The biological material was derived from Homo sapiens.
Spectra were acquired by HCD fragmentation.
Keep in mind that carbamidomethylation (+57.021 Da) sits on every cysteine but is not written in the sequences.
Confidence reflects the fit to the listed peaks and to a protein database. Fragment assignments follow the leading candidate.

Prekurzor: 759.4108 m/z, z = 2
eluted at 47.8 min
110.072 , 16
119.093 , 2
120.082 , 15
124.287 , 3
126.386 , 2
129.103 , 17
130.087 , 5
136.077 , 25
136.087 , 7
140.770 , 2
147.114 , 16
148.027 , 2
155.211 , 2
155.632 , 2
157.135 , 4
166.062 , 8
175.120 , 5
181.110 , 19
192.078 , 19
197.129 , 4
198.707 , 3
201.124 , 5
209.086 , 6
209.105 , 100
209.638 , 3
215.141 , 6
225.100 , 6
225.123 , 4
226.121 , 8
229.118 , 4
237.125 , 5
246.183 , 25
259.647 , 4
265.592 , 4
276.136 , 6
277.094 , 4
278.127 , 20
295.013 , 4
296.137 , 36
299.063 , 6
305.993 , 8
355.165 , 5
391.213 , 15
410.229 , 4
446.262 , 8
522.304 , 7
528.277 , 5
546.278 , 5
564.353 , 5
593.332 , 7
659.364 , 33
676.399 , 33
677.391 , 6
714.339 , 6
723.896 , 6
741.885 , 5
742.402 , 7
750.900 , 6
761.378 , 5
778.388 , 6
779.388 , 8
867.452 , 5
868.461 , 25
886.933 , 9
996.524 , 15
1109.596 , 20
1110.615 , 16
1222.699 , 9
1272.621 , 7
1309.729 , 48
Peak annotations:
y1: 147.114
y2: 246.183
y4: 446.262
y5: 593.332
y7: 868.461
y8: 996.524
y9: 1109.596
y10: 1222.699
y11: 1309.729
y12^2+: 723.896
b2: 209.105
b3: 296.137
b5: 522.304
y1-H2O: 129.103
y1-NH3: 130.087
b3-H2O: 278.127
b4-H2O: 391.213
b9-NH3^2+: 528.277
a2: 181.110
precursor-NH3^2+: 750.900
internal-SI: 201.124
internal-HS: 225.100
internal-EV: 229.118
internal-QF: 276.136
imm H: 110.072
imm F: 120.082
Possible sequences:
1. AHSILQFQFAEVK | 99%
Error: +2.1 ppm
Explained intensity: 59%
Bond coverage: 10 of 12
Protein: Leucine-rich repeat flightless-interacting protein 1 (LRRFIP1, Q32MZ4)
Protein positions: 226-238
Precursor neutral mass: 1516.807 Da
Order taken from the database: F7-Q8, A10-E11